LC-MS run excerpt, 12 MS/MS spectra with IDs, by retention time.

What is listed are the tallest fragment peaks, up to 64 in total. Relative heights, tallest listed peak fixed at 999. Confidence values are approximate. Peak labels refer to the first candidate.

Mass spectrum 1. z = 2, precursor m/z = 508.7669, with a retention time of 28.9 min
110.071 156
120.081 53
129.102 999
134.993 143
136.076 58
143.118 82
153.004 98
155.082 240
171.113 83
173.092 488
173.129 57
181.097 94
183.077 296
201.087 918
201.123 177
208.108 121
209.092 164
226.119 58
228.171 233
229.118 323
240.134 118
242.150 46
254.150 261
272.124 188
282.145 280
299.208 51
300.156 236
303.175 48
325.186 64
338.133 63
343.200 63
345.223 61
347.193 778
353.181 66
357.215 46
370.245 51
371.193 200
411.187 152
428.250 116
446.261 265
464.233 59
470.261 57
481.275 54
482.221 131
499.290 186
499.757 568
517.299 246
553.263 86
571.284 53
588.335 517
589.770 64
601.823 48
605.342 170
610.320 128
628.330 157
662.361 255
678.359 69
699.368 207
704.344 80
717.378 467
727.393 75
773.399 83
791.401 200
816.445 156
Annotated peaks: [(347.193, "y3 +KEA"), (446.261, "y4 +V"), (517.299, "y5 +A"), (588.335, "y6 +A"), (717.378, "y7 +E"), (816.445, "y8 +V"), (201.087, "b2 +EA"), (300.156, "b3 +V"), (428.250, "y4-H2O"), (499.290, "y5-H2O"), (699.368, "y7-H2O"), (183.077, "b2-H2O"), (282.145, "b3-H2O"), (411.187, "b4-H2O"), (482.221, "b5-H2O"), (553.263, "b6-H2O"), (173.092, "a2"), (499.757, "parent-H2O²⁺"), (143.118, "int(AV-CO)"), (171.113, "int(AV)"), (201.123, "int(VE-CO)"), (228.171, "int(VK)"), (229.118, "int(VE)"), (242.150, "int(AAV)"), (272.124, "int(EAA)"), (299.208, "int(AVK)"), (357.215, "int(VKE)"), (370.245, "int(AAVK)"), (371.193, "int(AVEA)")]
Rank 1: EAVEAAVKEA
Reliability: 99%
Chemical formula: C43H73N11O17
Monoisotopic mass: 1015.5186 Da
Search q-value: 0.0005
From protein: Nicotinamide N-methyltransferase (NNMT, P40261)
Organism: Homo sapiens

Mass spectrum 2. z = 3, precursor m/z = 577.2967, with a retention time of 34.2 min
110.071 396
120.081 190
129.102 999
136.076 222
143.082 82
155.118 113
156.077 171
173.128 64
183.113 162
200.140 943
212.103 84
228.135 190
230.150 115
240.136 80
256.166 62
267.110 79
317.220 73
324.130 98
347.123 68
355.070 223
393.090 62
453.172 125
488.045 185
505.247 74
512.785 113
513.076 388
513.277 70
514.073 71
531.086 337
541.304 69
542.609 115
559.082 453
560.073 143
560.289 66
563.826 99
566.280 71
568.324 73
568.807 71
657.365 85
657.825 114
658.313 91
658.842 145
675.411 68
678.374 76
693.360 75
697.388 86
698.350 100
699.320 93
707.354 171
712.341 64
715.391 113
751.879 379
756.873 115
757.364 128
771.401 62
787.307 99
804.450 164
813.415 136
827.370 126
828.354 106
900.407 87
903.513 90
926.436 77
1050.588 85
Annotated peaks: [(317.220, "y3 +KVA"), (675.411, "y6 +EKT"), (804.450, "y7 +E"), (903.513, "y8 +V"), (1050.588, "y9 +F"), (658.842, "y11²⁺ +HE"), (751.879, "y13²⁺ +GE"), (228.135, "b2 +NL"), (827.370, "b7"), (926.436, "b8 +V"), (200.140, "a2"), (324.130, "int(GEH)"), (453.172, "int(GEHE)"), (110.071, "immonium H"), (120.081, "immonium F")]
Rank 1: NLGEHEFVEEKTKVA
Reliability: 98%
Chemical formula: C76H120N20O26
Monoisotopic mass: 1728.8683 Da
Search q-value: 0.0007
From protein: SUMO-activating enzyme subunit 1 (SAE1, Q9UBE0)
Organism: Homo sapiens

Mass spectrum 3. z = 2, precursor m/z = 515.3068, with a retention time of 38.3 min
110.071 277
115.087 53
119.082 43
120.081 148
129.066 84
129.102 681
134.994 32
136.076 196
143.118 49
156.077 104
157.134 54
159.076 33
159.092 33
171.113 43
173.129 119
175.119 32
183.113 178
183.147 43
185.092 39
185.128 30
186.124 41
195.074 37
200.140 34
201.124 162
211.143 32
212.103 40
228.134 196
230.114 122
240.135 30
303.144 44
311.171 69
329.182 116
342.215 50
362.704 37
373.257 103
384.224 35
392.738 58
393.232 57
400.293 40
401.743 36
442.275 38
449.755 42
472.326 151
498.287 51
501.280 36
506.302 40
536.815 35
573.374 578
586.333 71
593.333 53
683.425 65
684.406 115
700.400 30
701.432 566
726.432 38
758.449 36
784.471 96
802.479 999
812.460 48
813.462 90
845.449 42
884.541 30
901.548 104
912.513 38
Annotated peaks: [(373.257, "y3 +RVV"), (472.326, "y4 +V"), (573.374, "y5 +T"), (701.432, "y6 +Q"), (802.479, "y7 +T"), (401.743, "y7²⁺"), (901.548, "y8 +V"), (129.066, "b2 +GA"), (228.134, "b3 +V"), (329.182, "b4 +T"), (813.462, "b8"), (683.425, "y6-H2O"), (684.406, "y6-NH3"), (342.215, "y6-H2O²⁺"), (784.471, "y7-H2O"), (392.738, "y7-H2O²⁺"), (393.232, "y7-NH3²⁺"), (442.275, "y8-H2O²⁺"), (311.171, "b4-H2O"), (200.140, "a3"), (506.302, "parent-H2O²⁺"), (143.118, "int(AV-CO)"), (171.113, "int(AV)"), (173.129, "int(VT-CO)"), (183.113, "int(VT-H2O)"), (201.124, "int(VT)"), (212.103, "int(TQ-H2O)"), (230.114, "int(TQ)")]
Rank 1: GAVTQTVRVV
Reliability: 99%
Chemical formula: C44H80N14O14
Monoisotopic mass: 1028.5978 Da
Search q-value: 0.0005
From protein: Phosphomevalonate kinase (PMVK, Q15126)
Organism: Homo sapiens

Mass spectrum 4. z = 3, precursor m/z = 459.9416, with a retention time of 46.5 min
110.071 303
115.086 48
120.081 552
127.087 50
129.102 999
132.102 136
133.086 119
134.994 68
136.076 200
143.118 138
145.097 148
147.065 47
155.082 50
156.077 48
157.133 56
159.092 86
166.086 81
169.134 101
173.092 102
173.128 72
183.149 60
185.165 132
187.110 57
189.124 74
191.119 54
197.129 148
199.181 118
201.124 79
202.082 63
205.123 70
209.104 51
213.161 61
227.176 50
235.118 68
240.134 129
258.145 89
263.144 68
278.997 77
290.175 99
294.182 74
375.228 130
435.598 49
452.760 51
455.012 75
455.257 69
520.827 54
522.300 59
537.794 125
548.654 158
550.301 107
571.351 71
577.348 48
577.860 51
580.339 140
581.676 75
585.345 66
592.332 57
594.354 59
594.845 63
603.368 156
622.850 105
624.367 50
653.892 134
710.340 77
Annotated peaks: [(166.086, "y1 +F"), (294.182, "y2 +K"), (603.368, "y10²⁺"), (653.892, "y11²⁺ +T"), (173.092, "b2 +AT"), (155.082, "b2-H2O"), (145.097, "a2"), (120.081, "immonium F")]
Rank 1: ATSNLKKLVEKF
Reliability: 90%
Chemical formula: C63H108N16O18
Monoisotopic mass: 1376.8028 Da
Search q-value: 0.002
From protein: Serine/threonine-protein phosphatase 2A 65 kDa regulatory subunit A alpha isoform (PPP2R1A, P30153)
Organism: Homo sapiens

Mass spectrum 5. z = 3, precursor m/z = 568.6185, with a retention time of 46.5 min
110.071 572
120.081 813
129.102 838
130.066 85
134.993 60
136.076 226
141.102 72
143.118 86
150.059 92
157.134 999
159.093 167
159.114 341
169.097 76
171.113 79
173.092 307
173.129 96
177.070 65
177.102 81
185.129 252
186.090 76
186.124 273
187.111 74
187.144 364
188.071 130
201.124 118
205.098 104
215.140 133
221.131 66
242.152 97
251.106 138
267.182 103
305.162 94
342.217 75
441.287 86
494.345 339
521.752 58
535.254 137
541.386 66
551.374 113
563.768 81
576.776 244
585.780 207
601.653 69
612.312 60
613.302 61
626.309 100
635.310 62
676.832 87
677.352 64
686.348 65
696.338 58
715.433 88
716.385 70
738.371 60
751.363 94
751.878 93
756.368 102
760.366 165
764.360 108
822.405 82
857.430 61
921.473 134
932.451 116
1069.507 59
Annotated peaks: [(150.059, "y1 +M"), (251.106, "y2 +T"), (756.368, "y7"), (857.430, "y8 +T"), (696.338, "y13²⁺"), (760.366, "y15²⁺ +GA"), (185.129, "b2 +AL"), (242.152, "b3 +G"), (738.371, "y7-H2O"), (585.780, "y11-NH3²⁺"), (751.363, "y15-H2O²⁺"), (157.134, "a2"), (110.071, "immonium H"), (120.081, "immonium F")]
Rank 1: ALGAGFSDKTPAHTVTM
Reliability: 90%
Chemical formula: C74H118N20O24S
Monoisotopic mass: 1702.8349 Da
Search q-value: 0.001
From protein: Trifunctional enzyme subunit beta, mitochondrial (HADHB, P55084)
Organism: Homo sapiens

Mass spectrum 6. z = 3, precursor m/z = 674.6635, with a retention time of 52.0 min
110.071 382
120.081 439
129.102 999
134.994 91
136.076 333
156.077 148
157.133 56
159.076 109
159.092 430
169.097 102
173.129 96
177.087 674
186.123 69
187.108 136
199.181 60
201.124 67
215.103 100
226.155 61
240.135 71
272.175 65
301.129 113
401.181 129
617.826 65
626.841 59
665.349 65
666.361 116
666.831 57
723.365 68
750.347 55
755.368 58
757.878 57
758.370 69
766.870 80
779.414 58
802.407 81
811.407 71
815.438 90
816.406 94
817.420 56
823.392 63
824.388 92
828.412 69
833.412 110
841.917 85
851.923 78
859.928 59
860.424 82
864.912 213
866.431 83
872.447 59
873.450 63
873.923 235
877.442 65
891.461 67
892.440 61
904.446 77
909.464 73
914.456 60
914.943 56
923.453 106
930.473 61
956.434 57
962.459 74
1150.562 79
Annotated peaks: [(177.087, "y2 +SA"), (866.431, "y8"), (811.407, "y14²⁺"), (904.446, "y15²⁺ +W"), (215.103, "b2 +VD"), (401.181, "b3 +W"), (872.447, "b7"), (823.392, "b13²⁺"), (873.923, "b14²⁺ +T"), (923.453, "b15²⁺ +V"), (159.076, "y2-H2O"), (802.407, "y14-H2O²⁺"), (864.912, "b14-H2O²⁺"), (914.456, "b15-H2O²⁺"), (914.943, "b15-NH3²⁺"), (187.108, "a2"), (173.129, "int(TV-CO)"), (201.124, "int(TV)"), (110.071, "immonium H"), (120.081, "immonium F"), (159.092, "immonium W"), (873.450, "b7 M+1")]
Rank 1: VDWLTEKM[+15.9949]HARDFTVSA
Reliability: 90%
Chemical formula: C89H136N24O28S
Monoisotopic mass: 2020.9677 Da
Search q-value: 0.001

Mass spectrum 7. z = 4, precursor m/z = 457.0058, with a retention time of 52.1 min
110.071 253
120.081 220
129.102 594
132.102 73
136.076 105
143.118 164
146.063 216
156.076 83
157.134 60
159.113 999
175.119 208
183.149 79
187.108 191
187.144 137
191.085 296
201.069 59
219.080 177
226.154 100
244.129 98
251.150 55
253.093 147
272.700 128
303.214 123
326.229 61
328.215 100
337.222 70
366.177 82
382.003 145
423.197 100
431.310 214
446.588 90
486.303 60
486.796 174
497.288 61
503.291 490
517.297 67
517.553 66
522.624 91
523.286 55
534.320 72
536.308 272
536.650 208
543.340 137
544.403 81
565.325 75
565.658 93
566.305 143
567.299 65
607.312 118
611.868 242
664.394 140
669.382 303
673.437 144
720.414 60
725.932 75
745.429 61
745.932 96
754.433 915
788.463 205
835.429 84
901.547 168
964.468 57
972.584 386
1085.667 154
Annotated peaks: [(175.119, "y1 +R"), (303.214, "y2 +K"), (431.310, "y3 +K"), (272.700, "y4²⁺ +I"), (673.437, "y5 +E"), (337.222, "y5²⁺"), (788.463, "y6 +D"), (901.547, "y7 +L"), (972.584, "y8 +A"), (486.796, "y8²⁺"), (1085.667, "y9 +L"), (543.340, "y9²⁺"), (611.868, "y10²⁺ +H"), (669.382, "y11²⁺ +D"), (446.588, "y11³⁺"), (754.433, "y13²⁺ +GI"), (503.291, "y13³⁺"), (565.325, "y15³⁺ +SV"), (219.080, "b2 +MS"), (328.215, "y5-H2O²⁺"), (745.429, "y13-H2O²⁺"), (201.069, "b2-H2O"), (191.085, "a2"), (159.113, "int(SV-CO)"), (187.108, "int(SV)"), (244.129, "int(SVG)"), (251.150, "int(HL)"), (253.093, "int(DH)"), (366.177, "int(IDH)"), (423.197, "int(GIDH)"), (110.071, "immonium H"), (565.658, "y15³⁺ M+1"), (745.932, "y13-H2O²⁺ M+1")]
Rank 1: MSVGIDHLALDEIKKR
Reliability: 99%
Chemical formula: C79H137N23O24S
Monoisotopic mass: 1823.9928 Da
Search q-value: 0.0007
From protein: Glyoxylate reductase/hydroxypyruvate reductase (GRHPR, Q9UBQ7)
Organism: Homo sapiens

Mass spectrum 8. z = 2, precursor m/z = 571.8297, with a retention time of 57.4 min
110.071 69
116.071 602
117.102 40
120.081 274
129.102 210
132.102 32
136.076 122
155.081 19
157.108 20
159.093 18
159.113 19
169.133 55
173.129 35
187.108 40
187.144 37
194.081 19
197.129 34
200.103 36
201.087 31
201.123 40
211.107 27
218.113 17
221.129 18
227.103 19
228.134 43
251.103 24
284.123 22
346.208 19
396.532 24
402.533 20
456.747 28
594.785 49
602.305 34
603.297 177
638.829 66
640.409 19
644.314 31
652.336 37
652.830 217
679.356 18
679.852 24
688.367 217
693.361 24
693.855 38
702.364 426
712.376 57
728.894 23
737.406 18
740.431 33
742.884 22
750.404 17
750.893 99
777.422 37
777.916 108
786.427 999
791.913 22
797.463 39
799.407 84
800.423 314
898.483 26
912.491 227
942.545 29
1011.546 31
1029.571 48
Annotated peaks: [(132.102, "y1 +L"), (942.545, "y9"), (1029.571, "y10 +S"), (201.123, "b2 +IS"), (797.463, "b8"), (912.491, "b9 +D"), (456.747, "b9²⁺"), (173.129, "a2")]
Rank 1: ISAARGLQDVL
Reliability: 90%
Chemical formula: C49H87N15O16
Monoisotopic mass: 1141.6455 Da
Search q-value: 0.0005
From protein: T-complex protein 1 subunit zeta (CCT6A, P40227)
Organism: Homo sapiens

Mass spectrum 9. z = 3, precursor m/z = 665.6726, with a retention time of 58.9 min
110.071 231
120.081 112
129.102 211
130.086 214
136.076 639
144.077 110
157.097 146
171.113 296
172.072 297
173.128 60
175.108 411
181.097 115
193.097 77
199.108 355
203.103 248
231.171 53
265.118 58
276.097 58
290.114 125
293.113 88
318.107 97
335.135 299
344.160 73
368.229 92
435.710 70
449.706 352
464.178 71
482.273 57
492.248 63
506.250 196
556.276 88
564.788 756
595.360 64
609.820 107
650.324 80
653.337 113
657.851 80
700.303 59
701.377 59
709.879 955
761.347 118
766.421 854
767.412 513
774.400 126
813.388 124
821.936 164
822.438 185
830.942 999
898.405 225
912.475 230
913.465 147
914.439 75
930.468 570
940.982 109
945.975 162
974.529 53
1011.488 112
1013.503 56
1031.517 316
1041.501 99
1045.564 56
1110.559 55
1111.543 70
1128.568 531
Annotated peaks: [(709.879, "y13²⁺"), (766.421, "y14²⁺ +L"), (830.942, "y15²⁺ +E"), (912.475, "y16²⁺ +Y"), (940.982, "y17²⁺ +G"), (172.072, "b2 +NG"), (335.135, "b3 +Y"), (464.178, "b4 +E"), (761.347, "b7 +LSP"), (657.851, "y12-NH3²⁺"), (821.936, "y15-H2O²⁺"), (318.107, "b3-NH3"), (144.077, "a2"), (171.113, "int(PT-CO)"), (181.097, "int(PT-H2O)"), (199.108, "int(PT)"), (265.118, "int(YE-CO)"), (293.113, "int(YE)"), (120.081, "immonium F"), (136.076, "immonium Y"), (822.438, "y15-H2O²⁺ M+1")]
Rank 1: NGYELSPTAAANFTRRNL
Reliability: 90%
Chemical formula: C86H135N27O28
Monoisotopic mass: 1993.9970 Da
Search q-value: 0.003
From protein: Proteasome subunit beta type-2 (PSMB2, P49721)
Organism: Homo sapiens

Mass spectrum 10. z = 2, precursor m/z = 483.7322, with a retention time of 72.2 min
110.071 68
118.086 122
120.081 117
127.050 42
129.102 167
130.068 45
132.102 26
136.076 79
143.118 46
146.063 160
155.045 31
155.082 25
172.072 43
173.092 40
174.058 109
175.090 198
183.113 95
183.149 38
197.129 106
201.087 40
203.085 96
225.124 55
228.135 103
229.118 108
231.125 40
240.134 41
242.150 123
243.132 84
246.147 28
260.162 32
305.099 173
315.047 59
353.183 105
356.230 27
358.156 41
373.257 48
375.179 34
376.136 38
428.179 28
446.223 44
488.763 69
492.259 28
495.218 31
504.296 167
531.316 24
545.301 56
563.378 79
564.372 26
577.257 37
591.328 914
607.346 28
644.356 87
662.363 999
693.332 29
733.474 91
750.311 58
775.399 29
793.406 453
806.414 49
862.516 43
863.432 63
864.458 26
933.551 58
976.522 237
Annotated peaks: [(118.086, "y1 +V"), (373.257, "y3 +RV"), (504.296, "y4 +M"), (591.328, "y5 +S"), (662.363, "y6 +A"), (793.406, "y7 +M"), (174.058, "b1 +[+42.0106]-M"), (305.099, "b2 +M"), (376.136, "b3 +A"), (750.311, "b6 +SMR"), (356.230, "y3-NH3"), (644.356, "y6-H2O"), (775.399, "y7-H2O"), (146.063, "a1"), (175.090, "int(MA-CO)"), (203.085, "int(MA)"), (375.179, "int(SMR)")]
Rank 1: [+42.0106]-MMASMRVV
Reliability: 99%
Chemical formula: C39H71N11O11S3
Monoisotopic mass: 965.4497 Da
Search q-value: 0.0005
From protein: Ubiquitin/ISG15-conjugating enzyme E2 L6 (UBE2L6, O14933)
Organism: Homo sapiens

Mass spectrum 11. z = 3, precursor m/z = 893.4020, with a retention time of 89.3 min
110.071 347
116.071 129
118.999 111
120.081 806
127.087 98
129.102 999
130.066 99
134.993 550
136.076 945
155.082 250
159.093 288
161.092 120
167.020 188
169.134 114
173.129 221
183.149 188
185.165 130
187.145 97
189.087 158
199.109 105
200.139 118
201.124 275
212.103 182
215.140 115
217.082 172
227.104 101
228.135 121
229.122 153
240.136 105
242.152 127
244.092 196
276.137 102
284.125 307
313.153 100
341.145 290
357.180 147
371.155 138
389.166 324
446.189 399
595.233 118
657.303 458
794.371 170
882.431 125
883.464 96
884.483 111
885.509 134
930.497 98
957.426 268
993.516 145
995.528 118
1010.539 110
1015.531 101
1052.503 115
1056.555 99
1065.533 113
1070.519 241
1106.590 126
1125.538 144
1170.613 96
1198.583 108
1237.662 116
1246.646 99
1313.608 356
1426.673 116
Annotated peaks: [(389.166, "y4"), (446.189, "y5 +G"), (189.087, "b2 +TS"), (595.233, "b5 +DQY"), (794.371, "b7 +KA"), (957.426, "b8 +Y"), (1070.519, "b9 +L"), (1198.583, "b10 +Q"), (1313.608, "b11 +D"), (657.303, "b11²⁺"), (1426.673, "b12 +L"), (217.082, "y2-H2O"), (371.155, "y4-H2O"), (1052.503, "b9-H2O"), (161.092, "a2"), (212.103, "int(GPG)"), (284.125, "int(PGE)"), (341.145, "int(GPGE)"), (357.180, "int(LQD)"), (120.081, "immonium F"), (136.076, "immonium Y")]
Rank 1: TSDQYKAYLQDLVEGMDFQGPGES
Reliability: 90%
Chemical formula: C116H172N28O43S
Monoisotopic mass: 2677.1854 Da
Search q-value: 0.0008
From protein: Interferon regulatory factor 3 (IRF3, Q14653)
Organism: Homo sapiens

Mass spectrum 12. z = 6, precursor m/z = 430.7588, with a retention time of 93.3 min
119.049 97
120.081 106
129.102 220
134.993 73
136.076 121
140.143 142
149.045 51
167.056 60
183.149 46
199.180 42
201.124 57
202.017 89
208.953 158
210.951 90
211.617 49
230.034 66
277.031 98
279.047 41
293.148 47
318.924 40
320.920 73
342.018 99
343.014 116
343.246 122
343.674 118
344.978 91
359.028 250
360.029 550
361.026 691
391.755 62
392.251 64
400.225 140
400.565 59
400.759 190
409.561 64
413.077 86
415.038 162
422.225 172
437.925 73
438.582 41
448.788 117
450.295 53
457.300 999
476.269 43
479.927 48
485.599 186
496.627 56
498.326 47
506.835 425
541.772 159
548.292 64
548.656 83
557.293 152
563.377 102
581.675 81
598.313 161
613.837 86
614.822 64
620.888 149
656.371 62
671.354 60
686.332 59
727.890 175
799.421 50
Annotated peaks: [(343.246, "y5²⁺"), (400.759, "y6²⁺ +D"), (457.300, "y7²⁺ +L"), (506.835, "y8²⁺ +V"), (563.377, "y9²⁺ +L"), (620.888, "y10²⁺ +D"), (422.225, "b4"), (211.617, "b4²⁺"), (293.148, "b5²⁺ +Y"), (686.332, "b6 +T"), (343.674, "b6²⁺"), (799.421, "b7 +I"), (557.293, "b10²⁺ +GKE"), (613.837, "b11²⁺ +I"), (409.561, "b11³⁺"), (727.890, "b13²⁺ +ID"), (485.599, "b13³⁺"), (391.755, "y6-H2O²⁺"), (392.251, "y6-NH3²⁺"), (448.788, "y7-NH3²⁺"), (498.326, "y8-NH3²⁺"), (548.292, "b10-H2O²⁺"), (136.076, "immonium Y")]
Rank 1: ARGHYTIGKEIIDLVLDRIRKL
Reliability: 99%
Chemical formula: C116H199N35O31
Monoisotopic mass: 2578.5071 Da
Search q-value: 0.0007

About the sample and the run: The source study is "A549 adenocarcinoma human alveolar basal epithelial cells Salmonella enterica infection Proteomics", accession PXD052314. The study's record names Escherichia coli and Homo sapiens. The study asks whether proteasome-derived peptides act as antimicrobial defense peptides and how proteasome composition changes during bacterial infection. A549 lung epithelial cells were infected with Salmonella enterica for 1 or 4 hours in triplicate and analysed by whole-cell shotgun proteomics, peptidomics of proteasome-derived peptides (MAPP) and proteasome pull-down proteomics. A549 cells infected with Salmonella enterica; MAPP proteasome-peptide isolation, proteasome pull-down and whole-cell extract; trypsin digestion for shotgun; label-free LC-MS/MS on Orbitrap Exploris 480. Conditions of this sample: strain: A549; material: cells. Peptides analyzed as is, no protease digest. Note that the data were acquired on Orbitrap Exploris 480 with HCD fragmentation.